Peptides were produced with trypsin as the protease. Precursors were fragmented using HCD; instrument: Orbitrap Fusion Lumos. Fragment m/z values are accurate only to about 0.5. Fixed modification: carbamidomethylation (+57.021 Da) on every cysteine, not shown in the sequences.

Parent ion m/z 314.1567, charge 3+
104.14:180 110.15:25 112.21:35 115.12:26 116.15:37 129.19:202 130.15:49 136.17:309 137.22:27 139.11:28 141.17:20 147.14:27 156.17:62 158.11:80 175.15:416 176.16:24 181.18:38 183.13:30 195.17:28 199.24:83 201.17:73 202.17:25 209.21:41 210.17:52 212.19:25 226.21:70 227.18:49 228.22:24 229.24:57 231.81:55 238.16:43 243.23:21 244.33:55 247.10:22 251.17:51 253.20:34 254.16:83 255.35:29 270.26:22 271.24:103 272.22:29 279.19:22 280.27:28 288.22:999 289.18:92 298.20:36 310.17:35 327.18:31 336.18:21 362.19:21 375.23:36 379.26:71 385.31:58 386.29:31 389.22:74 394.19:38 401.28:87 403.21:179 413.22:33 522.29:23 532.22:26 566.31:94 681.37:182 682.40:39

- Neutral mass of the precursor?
  939.448 Da, calculated as (m/z − 1.00728) × 3.

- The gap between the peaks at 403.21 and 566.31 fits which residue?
  Gap of 163.10 observed, consistent with residue mass 163.06 for tyrosine (Y).

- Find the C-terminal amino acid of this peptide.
  Residue: arginine (R).

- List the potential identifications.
  - MKDYDLR: 95%

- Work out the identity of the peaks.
  175.15 [y1]; 288.22 [y2]; 403.21 [y3]; 566.31 [y4]; 681.37 [y5]; 375.23 [b3]; 271.24 [y2-NH3]; 104.14 [imm. M]; 136.17 [imm. Y]; 682.40 [y5 iso1]

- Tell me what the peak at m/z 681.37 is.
  m/z: 681.37 | Ion: y5 | Description: the last 5 residues (DYDLR), charge 1+

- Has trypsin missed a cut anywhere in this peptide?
  The chain stayed uncut after K2, which makes 1.

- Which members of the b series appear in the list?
  b3.